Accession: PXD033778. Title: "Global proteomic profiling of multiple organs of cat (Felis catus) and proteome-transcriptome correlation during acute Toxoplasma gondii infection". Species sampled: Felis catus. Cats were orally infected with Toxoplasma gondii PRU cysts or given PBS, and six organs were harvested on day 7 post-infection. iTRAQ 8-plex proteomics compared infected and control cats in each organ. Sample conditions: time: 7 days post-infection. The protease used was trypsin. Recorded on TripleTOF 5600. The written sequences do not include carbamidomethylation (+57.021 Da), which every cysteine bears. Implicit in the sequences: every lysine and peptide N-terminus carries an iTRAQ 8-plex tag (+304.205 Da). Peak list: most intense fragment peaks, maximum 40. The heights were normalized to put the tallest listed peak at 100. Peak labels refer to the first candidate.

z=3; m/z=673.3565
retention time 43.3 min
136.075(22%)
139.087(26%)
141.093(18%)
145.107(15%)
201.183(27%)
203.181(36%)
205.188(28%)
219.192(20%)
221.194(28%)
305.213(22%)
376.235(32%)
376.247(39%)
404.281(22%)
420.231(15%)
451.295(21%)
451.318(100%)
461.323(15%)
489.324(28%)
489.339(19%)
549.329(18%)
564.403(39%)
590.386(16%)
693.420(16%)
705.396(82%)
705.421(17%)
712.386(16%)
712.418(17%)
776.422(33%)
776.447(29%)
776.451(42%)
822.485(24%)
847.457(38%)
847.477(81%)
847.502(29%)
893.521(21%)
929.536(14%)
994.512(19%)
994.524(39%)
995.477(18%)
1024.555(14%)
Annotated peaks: y1 at 451.318; y2 at 564.403; y4 at 822.485; y5 at 893.521; y6 at 1024.555; b1 at 376.247; b2 at 489.339; b3 at 590.386; b4 at 705.396; b5 at 776.447; b6 at 847.477; b7 at 994.524; cleaved tag at 305.213
Potential peptides:
  AITDAAM(+15.99)MAEELK | confident, 98%
Modifications: oxidation on M7; Error: -10.3 ppm; Intensity explained: 46%; Bonds covered: 11 of 12; Observed mass: 2017.048 Da; Residues whose order the peaks leave open: none